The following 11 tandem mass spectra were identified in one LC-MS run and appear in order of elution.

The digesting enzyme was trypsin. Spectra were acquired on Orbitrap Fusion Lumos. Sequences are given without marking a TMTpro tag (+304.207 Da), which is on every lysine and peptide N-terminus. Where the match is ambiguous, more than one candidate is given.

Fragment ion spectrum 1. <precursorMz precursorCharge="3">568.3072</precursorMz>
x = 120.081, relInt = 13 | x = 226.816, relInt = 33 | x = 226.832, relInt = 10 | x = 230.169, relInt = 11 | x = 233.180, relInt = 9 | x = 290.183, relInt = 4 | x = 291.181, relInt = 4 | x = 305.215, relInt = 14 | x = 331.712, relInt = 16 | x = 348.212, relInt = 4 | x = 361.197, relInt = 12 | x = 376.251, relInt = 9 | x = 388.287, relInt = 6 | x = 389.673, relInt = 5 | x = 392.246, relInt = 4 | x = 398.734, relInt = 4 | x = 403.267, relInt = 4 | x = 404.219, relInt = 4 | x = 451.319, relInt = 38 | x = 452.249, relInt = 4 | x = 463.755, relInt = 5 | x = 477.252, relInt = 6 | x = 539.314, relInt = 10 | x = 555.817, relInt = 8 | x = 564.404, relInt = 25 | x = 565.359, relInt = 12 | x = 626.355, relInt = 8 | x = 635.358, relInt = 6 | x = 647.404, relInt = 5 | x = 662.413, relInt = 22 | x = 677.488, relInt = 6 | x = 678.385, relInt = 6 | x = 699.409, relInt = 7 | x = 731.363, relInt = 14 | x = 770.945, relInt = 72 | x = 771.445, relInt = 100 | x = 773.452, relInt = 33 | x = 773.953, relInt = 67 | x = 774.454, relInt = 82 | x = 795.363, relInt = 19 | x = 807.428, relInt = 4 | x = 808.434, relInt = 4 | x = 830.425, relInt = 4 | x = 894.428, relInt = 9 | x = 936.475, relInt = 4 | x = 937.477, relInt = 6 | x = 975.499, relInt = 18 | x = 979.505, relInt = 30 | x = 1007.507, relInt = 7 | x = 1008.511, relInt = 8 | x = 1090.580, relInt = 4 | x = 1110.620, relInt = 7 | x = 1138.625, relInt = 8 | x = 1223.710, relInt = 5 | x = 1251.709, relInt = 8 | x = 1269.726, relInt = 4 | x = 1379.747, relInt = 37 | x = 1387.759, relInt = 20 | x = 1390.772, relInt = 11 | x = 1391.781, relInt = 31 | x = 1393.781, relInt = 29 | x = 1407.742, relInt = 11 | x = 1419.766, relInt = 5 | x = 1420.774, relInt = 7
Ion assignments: Imm-F 120.081; tag ion 305.215; y(3)^2+ 331.712; y(1) 451.319; b(1) 452.249; y(2) 565.359; y(3) 662.413; b(4)-CH4SO 731.363; b(4) 795.363; b(5)-CH4SO 830.425; b(5) 894.428
Best candidate: M(+15.99)NNDVFPNK
Assignment confidence: 90%
Other candidates: none close
Modifications: oxidation on M1
Order not shown by the fragments: N2-D4

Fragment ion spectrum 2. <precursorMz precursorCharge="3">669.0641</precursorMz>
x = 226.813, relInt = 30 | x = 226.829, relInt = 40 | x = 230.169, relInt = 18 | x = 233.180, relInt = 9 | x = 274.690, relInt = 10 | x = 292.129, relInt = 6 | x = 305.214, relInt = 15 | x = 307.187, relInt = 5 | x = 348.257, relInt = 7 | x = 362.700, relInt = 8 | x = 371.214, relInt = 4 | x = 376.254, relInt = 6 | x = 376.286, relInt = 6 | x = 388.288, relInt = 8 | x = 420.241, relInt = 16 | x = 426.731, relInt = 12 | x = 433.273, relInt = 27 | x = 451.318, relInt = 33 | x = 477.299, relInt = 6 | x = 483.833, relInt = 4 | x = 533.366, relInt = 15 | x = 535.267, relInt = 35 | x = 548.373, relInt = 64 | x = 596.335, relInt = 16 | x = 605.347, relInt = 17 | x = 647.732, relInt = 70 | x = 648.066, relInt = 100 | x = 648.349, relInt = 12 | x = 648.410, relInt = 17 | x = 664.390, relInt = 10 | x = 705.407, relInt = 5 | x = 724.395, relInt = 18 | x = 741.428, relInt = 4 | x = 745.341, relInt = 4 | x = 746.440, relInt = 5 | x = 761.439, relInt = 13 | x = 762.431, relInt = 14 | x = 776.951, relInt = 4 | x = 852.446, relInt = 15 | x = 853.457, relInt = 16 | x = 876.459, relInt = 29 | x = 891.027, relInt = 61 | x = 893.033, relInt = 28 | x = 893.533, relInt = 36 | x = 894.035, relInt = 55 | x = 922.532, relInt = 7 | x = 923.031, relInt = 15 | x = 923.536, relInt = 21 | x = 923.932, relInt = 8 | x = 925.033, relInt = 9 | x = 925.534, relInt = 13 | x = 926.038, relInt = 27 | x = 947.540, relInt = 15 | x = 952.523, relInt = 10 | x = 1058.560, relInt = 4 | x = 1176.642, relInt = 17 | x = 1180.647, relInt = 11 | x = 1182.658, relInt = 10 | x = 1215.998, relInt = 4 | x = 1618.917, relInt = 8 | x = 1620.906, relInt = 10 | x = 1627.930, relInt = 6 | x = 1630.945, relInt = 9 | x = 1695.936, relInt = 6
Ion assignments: tag ion 305.214; b(1) 420.241; y(1) 451.318; b(2) 535.267; p-CH4SO^3+ 647.732; p-CH4SO^3+ M+1 648.066; b(3) 648.349; b(4) 761.439; b(5) 876.459; b(7)-CH4SO 1058.560
Best candidate: DDIIDVM(+15.99)KK
Assignment confidence: 90%
Other candidates: none close
Modifications: oxidation on M7
Order not shown by the fragments: V6-K8

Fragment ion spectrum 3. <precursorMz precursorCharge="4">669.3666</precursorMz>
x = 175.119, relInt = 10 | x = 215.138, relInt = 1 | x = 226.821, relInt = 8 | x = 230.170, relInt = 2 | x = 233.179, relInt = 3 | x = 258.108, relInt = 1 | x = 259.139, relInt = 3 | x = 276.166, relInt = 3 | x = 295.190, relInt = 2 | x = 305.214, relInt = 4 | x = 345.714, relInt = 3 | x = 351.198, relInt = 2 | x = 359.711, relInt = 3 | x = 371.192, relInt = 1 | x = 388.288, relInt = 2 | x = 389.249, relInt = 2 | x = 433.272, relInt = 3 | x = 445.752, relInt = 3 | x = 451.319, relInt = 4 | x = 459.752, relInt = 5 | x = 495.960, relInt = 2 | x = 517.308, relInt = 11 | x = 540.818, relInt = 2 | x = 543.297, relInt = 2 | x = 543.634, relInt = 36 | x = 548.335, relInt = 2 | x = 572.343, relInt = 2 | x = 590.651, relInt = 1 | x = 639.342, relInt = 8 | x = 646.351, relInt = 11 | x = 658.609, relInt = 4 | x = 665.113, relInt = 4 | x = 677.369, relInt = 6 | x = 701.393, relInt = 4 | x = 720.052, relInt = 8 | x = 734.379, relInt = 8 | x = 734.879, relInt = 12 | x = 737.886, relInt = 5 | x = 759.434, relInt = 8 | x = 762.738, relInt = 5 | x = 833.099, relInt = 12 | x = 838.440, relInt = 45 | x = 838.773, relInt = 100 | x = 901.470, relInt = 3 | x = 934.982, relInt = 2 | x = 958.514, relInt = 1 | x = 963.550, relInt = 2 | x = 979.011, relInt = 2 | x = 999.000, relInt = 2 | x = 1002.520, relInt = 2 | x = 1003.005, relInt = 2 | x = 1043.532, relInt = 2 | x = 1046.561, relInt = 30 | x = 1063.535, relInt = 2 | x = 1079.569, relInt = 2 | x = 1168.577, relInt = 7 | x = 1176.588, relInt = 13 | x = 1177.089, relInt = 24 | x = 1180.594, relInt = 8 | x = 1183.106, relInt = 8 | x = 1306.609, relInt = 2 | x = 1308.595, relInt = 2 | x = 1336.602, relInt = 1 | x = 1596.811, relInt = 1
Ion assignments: y(1) 175.119; y(2)-NH3 259.139; y(2) 276.166; b(2)^2+ 295.190; tag ion 305.214; b(3)-NH3^2+ 351.198; b(3)^2+ 359.711; internal-IEQ 371.192; y(3) 389.249; b(1) 433.272; b(5)^2+ 459.752; y(4) 517.308; b(8)^3+ 543.634; b(2)-NH3 572.343; b(10)^3+ 639.342; y(5) 646.351; p-NH3^4+ 665.113; b(3)-NH3 701.393; b(12)^3+ 720.052; y(6) 759.434; b(13)^3+ 762.738; b(5)-NH3 901.470; y(12)-NH3^2+ 934.982; b(10)^2+ 958.514; y(13)^2+ 979.011; y(14)^2+ 1043.532; y(8) 1046.561; b(12)^2+ 1079.569
Best candidate: QREAEYKDWTIEQITR
Assignment confidence: 99%
Other candidates: none close
Modifications: only the fixed ones
Order not shown by the fragments: A4-E5, Y6-D8, W9-T10

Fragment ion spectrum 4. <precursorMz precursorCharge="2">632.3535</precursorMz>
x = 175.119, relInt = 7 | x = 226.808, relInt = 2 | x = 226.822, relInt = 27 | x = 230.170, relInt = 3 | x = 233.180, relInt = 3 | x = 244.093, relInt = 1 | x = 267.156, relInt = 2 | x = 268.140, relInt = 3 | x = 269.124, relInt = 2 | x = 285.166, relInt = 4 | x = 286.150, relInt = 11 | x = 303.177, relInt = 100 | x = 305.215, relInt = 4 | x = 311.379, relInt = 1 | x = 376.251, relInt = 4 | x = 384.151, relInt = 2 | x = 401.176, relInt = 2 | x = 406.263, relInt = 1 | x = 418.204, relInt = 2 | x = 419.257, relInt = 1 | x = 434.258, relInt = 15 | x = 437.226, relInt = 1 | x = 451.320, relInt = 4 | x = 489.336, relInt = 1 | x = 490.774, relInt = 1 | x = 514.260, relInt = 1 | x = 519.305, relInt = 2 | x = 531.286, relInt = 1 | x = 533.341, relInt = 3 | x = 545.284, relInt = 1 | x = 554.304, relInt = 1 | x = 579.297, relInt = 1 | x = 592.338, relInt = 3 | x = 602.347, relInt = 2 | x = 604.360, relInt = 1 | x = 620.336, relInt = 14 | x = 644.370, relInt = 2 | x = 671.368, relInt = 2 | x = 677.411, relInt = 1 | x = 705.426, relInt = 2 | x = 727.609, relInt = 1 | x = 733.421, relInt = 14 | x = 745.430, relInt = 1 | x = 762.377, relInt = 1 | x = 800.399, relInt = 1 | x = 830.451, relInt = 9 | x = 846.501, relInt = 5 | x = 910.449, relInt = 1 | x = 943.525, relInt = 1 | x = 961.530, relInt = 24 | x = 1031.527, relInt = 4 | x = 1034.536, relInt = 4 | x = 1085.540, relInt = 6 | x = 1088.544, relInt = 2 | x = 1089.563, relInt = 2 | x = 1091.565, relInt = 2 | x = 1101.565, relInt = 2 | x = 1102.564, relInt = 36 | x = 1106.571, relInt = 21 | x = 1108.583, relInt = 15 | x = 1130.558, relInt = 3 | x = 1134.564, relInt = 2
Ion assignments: y(1) 175.119; internal-DQ 244.093; y(2)-H2O 285.166; y(2)-NH3 286.150; y(2) 303.177; tag ion 305.215; y(3)-NH3 401.176; a(1) 406.263; y(3) 418.204; b(1) 434.258; y(4)-NH3 514.260; y(4) 531.286; a(2) 592.338; b(2) 620.336; y(5) 644.370; a(3) 705.426; b(3) 733.421; y(6) 830.451; b(4) 846.501; b(5)-H2O 943.525; b(5) 961.530
Best candidate: EWILDQR
Assignment confidence: 99%
Other candidates: none close
Modifications: only the fixed ones
Order not shown by the fragments: none

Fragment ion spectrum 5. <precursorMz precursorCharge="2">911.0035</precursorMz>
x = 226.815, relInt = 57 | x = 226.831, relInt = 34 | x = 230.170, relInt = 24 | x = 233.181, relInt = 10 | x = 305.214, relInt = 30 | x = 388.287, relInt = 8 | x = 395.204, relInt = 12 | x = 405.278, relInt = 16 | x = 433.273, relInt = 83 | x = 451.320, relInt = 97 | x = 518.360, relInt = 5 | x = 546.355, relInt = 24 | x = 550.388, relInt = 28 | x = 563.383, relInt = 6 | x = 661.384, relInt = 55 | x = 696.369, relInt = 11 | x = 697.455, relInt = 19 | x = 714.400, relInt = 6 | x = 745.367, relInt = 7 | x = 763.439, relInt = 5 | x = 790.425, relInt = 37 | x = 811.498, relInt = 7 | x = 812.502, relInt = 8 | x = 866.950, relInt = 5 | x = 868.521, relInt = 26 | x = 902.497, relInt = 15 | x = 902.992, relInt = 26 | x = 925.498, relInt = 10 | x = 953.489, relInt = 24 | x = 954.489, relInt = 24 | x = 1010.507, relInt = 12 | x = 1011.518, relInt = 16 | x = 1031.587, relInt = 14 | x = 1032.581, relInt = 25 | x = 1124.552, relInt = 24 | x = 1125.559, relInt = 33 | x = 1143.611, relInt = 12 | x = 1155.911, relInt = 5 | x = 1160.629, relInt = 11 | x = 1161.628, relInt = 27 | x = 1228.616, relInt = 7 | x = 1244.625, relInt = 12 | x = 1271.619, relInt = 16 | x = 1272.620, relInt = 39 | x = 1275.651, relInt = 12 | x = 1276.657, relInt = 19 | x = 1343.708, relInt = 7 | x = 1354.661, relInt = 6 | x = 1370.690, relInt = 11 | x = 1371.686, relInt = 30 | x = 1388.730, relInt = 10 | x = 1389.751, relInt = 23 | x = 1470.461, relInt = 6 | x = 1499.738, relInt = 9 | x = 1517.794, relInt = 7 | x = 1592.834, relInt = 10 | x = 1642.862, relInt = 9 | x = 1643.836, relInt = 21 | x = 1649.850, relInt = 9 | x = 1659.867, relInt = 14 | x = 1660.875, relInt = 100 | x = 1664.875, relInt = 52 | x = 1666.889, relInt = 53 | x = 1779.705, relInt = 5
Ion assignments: tag ion 305.214; a(1) 405.278; b(1) 433.273; y(1) 451.320; a(2) 518.360; b(2) 546.355; y(2) 550.388; b(3) 661.384; y(3) 697.455; b(4) 790.425; y(4) 811.498; y(4) M+1 812.502; y(5) 868.521; p-NH3^2+ 902.497; p-NH3^2+ M+1 902.992; a(5) 925.498; b(5) 953.489; b(5) M+1 954.489; b(6) 1010.507; y(6) 1031.587; b(7) 1124.552; b(7) M+1 1125.559; y(7) 1160.629; b(8) 1271.619; y(8) 1275.651; y(8) M+1 1276.657; b(9) 1370.690; y(9) 1388.730
Best candidate: QIDEYGNFVK
Assignment confidence: 99%
Other candidates: none close
Modifications: only the fixed ones
Order not shown by the fragments: none

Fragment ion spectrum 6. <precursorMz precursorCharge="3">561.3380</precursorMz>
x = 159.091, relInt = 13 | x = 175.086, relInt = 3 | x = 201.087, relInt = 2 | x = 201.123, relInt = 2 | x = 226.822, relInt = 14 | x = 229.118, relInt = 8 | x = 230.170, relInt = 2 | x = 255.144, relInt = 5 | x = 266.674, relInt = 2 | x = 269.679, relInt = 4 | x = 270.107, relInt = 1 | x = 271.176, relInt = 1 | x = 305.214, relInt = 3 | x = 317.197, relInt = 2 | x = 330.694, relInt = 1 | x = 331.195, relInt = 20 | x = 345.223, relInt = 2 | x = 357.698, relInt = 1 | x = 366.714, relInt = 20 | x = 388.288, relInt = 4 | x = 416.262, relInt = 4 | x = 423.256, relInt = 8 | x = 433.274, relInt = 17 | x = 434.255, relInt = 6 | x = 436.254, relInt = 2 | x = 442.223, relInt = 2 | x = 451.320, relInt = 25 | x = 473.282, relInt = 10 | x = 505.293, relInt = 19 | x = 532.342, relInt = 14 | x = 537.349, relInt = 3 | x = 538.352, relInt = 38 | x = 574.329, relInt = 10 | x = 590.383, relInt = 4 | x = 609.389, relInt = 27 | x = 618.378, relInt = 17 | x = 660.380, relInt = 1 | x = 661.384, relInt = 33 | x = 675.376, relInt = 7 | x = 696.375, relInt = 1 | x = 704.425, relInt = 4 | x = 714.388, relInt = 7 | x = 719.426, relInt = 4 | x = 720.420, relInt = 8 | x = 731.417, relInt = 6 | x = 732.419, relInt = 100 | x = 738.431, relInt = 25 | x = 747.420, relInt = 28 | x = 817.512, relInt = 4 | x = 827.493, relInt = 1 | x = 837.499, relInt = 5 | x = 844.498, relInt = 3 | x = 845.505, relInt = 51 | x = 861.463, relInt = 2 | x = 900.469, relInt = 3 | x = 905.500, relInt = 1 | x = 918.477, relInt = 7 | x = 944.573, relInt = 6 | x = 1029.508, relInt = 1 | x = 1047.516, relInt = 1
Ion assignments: internal-EA 201.087; internal-VE-CO 201.123; internal-VE 229.118; y(2)^2+ 269.679; tag ion 305.214; b(1) 433.274; y(1) 451.320; b(2) 532.342; y(2) 538.352; y(3) 609.389; b(3) 661.384; a(4) 704.425; y(4)-H2O 720.420; b(4) 732.419; y(4) 738.431; a(5) 817.512; b(5)-H2O 827.493; y(5) 837.499; b(5) 845.505; b(6) 944.573
Best candidate: QVEALVEASK
Assignment confidence: 99%
Other candidates: none close
Modifications: only the fixed ones
Order not shown by the fragments: none

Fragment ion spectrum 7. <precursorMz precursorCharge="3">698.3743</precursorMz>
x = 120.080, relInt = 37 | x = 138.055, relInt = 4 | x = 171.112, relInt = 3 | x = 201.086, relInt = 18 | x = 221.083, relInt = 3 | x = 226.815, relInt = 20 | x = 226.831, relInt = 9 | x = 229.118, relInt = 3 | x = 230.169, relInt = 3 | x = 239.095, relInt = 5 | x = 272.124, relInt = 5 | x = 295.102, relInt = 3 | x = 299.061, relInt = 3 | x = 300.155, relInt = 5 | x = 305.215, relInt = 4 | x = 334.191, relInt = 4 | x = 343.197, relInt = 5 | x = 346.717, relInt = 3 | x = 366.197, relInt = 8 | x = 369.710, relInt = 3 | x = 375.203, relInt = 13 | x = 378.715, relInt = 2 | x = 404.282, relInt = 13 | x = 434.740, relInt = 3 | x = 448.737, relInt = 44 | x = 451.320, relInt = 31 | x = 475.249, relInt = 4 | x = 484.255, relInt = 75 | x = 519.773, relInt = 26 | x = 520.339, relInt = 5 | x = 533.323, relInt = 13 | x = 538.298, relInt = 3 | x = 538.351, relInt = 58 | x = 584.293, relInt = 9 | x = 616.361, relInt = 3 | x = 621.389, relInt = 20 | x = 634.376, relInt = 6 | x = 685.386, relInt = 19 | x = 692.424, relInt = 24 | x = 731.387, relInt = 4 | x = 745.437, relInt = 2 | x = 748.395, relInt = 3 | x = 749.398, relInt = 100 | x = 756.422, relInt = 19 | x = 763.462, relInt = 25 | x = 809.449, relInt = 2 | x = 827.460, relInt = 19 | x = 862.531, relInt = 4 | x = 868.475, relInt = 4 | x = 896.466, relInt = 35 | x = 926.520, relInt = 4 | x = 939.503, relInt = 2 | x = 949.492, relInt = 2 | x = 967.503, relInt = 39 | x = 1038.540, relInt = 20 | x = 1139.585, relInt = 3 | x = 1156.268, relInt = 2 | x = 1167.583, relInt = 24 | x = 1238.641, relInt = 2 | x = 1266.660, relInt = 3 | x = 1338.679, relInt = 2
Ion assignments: Imm-F 120.080; internal-VA 171.112; internal-AE 201.086; internal-EV 229.118; internal-AAE 272.124; internal-AEV 300.155; tag ion 305.215; y(3)-H2O^2+ 334.191; y(3)^2+ 343.197; y(4)-CH4SO^2+ 346.717; y(4)-H2O^2+ 369.710; y(4)^2+ 378.715; b(1) 404.282; y(1) 451.320; y(7)-NH3^2+ 519.773; y(2)-H2O 520.339; b(2) 533.323; y(2) 538.351; b(3)-H2O 616.361; y(3)-CH4SO 621.389; b(3) 634.376; y(3) 685.386; y(4)-CH4SO 692.424; b(4)-H2O 731.387; b(4) 749.398; y(4) 756.422; y(5)-CH4SO 763.462; y(5)-H2O 809.449; y(5) 827.460; y(6)-CH4SO 862.531; a(5) 868.475; b(5) 896.466; y(6) 926.520; a(6) 939.503; b(6)-H2O 949.492; b(6) 967.503; b(7) 1038.540; a(8) 1139.585; b(8) 1167.583; b(9) 1266.660
Best candidate: VETDFAAEVAAM(+15.99)SK
Assignment confidence: 99%
Other candidates: none close
Modifications: oxidation on M12
Order not shown by the fragments: none

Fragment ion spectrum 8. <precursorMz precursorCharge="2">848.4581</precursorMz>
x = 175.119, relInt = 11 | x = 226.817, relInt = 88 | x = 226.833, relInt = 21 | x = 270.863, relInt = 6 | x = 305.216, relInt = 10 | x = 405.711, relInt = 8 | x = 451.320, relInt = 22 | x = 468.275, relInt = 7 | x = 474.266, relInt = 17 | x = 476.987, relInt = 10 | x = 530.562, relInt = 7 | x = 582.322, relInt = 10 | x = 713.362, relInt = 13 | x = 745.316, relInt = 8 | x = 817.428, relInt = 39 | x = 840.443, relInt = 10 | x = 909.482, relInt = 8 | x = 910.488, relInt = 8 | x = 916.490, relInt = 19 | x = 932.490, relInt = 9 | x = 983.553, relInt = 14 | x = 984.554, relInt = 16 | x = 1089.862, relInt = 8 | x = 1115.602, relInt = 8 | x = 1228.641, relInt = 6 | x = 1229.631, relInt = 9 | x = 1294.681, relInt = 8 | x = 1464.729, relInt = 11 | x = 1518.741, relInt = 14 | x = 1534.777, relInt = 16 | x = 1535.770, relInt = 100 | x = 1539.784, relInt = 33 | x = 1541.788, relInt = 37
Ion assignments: y(1) 175.119; tag ion 305.216; b(1) 468.275; y(4) 474.266; b(2) 582.322; b(3) 713.362; b(5) 909.482; b(5) M+1 910.488; y(9) 983.553; y(9) M+1 984.554; y(11) 1228.641
Best candidate: YNMPVIAEAVER
Assignment confidence: 90%
Other candidates: none close
Modifications: only the fixed ones
Order not shown by the fragments: P4-V5, I6-E8, A9-E11

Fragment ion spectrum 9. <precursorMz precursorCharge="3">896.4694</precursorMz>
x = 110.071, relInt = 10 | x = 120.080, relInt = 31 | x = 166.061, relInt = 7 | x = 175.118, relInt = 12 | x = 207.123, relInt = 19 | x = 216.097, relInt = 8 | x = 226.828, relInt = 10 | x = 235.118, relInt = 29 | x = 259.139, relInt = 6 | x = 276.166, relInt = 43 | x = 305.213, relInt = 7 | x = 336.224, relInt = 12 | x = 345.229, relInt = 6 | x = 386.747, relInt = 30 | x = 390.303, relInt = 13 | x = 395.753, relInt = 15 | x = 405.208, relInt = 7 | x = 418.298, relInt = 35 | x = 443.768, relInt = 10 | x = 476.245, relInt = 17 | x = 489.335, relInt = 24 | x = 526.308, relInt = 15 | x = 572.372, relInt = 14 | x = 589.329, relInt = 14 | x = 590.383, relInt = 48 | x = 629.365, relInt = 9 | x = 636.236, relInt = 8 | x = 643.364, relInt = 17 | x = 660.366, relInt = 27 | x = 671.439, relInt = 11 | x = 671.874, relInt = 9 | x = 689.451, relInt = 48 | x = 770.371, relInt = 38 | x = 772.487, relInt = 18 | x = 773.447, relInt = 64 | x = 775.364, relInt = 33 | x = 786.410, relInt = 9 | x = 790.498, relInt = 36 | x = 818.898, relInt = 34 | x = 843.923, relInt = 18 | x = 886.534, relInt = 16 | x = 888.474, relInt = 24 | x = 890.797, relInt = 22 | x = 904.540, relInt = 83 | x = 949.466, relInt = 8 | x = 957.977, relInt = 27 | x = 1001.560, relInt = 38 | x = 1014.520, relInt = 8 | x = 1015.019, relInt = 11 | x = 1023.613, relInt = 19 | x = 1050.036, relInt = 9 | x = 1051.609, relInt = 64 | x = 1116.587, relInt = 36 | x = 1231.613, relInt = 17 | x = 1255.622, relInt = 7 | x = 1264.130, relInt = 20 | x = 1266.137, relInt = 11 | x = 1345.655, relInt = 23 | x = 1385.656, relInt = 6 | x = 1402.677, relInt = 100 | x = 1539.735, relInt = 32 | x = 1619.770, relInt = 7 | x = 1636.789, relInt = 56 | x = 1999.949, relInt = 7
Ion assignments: Imm-H 110.071; Imm-F 120.080; y(1) 175.118; internal-PH-CO 207.123; internal-TN 216.097; internal-PH 235.118; y(2)-NH3 259.139; y(2) 276.166; tag ion 305.213; a(1) 390.303; y(3) 405.208; b(1) 418.298; y(4) 476.245; b(2) 489.335; b(3)-H2O 572.372; y(5) 589.329; b(3) 590.383; internal-PHGNDD 636.236; b(9)^2+ 643.364; y(6) 660.366; b(4)-H2O 671.439; b(10)^2+ 671.874; b(4) 689.451; y(14)^2+ 770.371; b(5)-H2O 772.487; y(7) 773.447; b(12)^2+ 786.410; b(5) 790.498; y(15)^2+ 818.898; b(13)^2+ 843.923; b(6)-H2O 886.534; y(8) 888.474; p-NH3^3+ 890.797; b(6) 904.540; b(15)^2+ 957.977; y(9) 1001.560; b(16)^2+ 1014.520; b(16)^2+ M+1 1015.019; a(7) 1023.613; b(17)^2+ 1050.036; b(7) 1051.609; y(10) 1116.587; y(11) 1231.613; y(12) 1345.655; y(13)-NH3 1385.656; y(13) 1402.677; y(14) 1539.735; y(15)-NH3 1619.770; y(15) 1636.789
Best candidate: IATVTNFPHGNDDIDIALAETR
Assignment confidence: 99%
Other candidates: none close
Modifications: only the fixed ones
Order not shown by the fragments: none

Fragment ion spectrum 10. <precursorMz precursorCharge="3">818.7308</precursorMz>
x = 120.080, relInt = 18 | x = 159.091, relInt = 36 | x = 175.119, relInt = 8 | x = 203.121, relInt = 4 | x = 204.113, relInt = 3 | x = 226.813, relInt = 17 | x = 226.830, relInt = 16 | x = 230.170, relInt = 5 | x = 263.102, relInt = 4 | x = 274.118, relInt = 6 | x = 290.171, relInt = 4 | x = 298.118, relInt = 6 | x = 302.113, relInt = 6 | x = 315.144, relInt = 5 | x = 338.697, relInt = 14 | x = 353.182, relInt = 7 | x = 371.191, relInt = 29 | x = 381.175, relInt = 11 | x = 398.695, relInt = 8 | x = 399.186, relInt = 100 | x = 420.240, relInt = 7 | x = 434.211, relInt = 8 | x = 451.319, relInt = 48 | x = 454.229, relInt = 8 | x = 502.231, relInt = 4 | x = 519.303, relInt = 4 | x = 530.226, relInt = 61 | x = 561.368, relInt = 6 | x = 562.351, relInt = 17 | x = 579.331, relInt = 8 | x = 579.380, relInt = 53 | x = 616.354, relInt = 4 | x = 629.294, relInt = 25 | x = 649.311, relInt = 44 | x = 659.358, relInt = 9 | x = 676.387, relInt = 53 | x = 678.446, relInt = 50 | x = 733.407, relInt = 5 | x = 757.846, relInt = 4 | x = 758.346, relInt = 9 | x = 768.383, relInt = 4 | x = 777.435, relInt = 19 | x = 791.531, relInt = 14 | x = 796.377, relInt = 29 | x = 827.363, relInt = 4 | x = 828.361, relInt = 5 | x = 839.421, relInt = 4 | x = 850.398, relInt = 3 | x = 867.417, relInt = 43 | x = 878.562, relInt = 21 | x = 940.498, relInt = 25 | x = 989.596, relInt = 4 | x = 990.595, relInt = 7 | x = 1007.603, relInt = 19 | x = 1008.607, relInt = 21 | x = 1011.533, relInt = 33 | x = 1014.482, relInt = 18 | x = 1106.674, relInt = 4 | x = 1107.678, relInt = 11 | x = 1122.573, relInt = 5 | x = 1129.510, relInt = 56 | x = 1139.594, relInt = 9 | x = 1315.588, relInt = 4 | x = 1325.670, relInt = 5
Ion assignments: Imm-F 120.080; Imm-W 159.091; y(1) 175.119; internal-DF 263.102; internal-DW-CO 274.118; y(5)^2+ 290.171; internal-DW 302.113; internal-WQ 315.144; y(6)^2+ 338.697; b(1) 420.240; y(5) 579.331; b(3) 649.311; y(6)-NH3 659.358; y(6) 676.387; a(4) 768.383; y(7) 777.435; b(4) 796.377; a(5) 839.421; b(5) 867.417; y(8) 940.498; y(9) 1011.533; b(6) 1014.482; y(10)-NH3 1122.573; b(7) 1129.510; y(10) 1139.594; b(8) 1315.588; y(11) 1325.670
Best candidate: DNDFAFDWQAYTPPVAHR
Assignment confidence: 99%
Other candidates: none close
Modifications: only the fixed ones
Order not shown by the fragments: N2-D3, P14-H17

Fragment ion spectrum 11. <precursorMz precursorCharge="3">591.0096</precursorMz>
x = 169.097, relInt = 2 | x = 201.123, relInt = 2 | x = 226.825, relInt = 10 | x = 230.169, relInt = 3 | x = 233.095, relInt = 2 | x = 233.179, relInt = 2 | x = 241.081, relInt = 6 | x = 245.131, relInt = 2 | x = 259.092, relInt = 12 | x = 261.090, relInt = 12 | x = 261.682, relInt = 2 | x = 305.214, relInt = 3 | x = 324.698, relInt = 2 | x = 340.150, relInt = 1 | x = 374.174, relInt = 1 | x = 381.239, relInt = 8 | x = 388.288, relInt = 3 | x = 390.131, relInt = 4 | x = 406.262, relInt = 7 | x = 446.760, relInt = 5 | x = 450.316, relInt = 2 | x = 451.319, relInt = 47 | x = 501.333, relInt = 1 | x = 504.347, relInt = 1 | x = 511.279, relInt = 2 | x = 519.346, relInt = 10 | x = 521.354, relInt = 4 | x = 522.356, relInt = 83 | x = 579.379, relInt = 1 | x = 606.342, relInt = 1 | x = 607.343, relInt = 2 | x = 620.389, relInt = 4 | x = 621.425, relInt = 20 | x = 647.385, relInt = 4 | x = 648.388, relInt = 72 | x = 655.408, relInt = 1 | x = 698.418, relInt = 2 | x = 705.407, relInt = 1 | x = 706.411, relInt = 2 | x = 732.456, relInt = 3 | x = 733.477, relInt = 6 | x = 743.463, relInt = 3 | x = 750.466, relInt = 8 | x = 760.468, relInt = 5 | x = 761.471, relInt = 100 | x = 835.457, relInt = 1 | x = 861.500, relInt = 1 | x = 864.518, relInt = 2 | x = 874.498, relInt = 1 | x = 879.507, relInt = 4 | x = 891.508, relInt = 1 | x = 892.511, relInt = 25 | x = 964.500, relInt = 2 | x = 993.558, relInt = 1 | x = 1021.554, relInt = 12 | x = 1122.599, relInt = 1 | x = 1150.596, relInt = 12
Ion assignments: internal-ME-CO 233.095; internal-EE-H2O 241.081; internal-LM 245.131; internal-EE 259.092; internal-ME 261.090; y(2)^2+ 261.682; tag ion 305.214; internal-ELM 374.174; internal-MEE 390.131; b(1) 406.262; y(1) 451.319; b(2)-H2O 501.333; y(2)-H2O 504.347; b(2) 519.346; y(2) 522.356; a(3) 620.389; y(3) 621.425; b(3) 648.388; y(4)-H2O 732.456; a(4) 733.477; b(4)-H2O 743.463; y(4) 750.466; b(4) 761.471; y(5)-H2O 861.500; a(5) 864.518; b(5)-H2O 874.498; y(5) 879.507; b(5) 892.511; a(6) 993.558; b(6) 1021.554; a(7) 1122.599; b(7) 1150.596
Best candidate: TLELMEEVAK
Assignment confidence: 99%
Other candidates: none close
Modifications: only the fixed ones
Order not shown by the fragments: none